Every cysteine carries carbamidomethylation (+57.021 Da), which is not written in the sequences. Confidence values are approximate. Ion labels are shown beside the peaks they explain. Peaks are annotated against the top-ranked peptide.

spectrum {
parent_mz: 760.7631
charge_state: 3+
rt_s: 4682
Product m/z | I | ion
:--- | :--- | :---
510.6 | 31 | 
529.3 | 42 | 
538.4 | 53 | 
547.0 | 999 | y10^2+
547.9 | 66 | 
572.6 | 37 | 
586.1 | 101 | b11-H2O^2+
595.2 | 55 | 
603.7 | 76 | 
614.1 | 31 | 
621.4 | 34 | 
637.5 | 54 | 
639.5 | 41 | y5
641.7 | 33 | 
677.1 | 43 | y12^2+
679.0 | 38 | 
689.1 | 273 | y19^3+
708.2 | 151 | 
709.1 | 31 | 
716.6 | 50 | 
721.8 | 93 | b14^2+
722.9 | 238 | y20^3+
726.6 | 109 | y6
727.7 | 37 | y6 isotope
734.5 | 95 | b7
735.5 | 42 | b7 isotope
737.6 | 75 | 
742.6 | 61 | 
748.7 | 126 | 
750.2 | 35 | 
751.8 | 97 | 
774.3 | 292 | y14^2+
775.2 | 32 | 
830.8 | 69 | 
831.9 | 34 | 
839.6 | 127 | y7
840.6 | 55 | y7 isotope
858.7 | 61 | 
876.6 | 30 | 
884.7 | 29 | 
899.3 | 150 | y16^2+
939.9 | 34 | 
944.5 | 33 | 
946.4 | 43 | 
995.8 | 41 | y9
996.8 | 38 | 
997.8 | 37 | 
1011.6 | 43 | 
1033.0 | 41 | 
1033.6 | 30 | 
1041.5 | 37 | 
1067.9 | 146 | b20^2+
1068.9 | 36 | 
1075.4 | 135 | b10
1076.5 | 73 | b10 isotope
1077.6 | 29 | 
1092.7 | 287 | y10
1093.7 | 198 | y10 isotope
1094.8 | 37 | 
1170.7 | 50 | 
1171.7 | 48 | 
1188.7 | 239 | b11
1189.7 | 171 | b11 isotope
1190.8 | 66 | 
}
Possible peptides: {"DTPAVHIPPFIPGVISEHLIK": "99%"}
Modifications: none
Formula: C108H170N26O28
Precursor error: -0.1 ppm
Matched intensity: 66%
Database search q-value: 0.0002
From protein: Protein phosphatase 1 regulatory subunit 17 (Ppp1r17, Q9Z2E4)
Position in protein: 71-91

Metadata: Sample species: Mus musculus. Sample conditions: run type: fraction series; material: brain; extract: whole proteome, in-gel tryptic digest; fraction: 11. Protein digestion was performed with trypsin. Acquisition: CID on LTQ Orbitrap. Fragment m/z values are accurate only to about 0.5.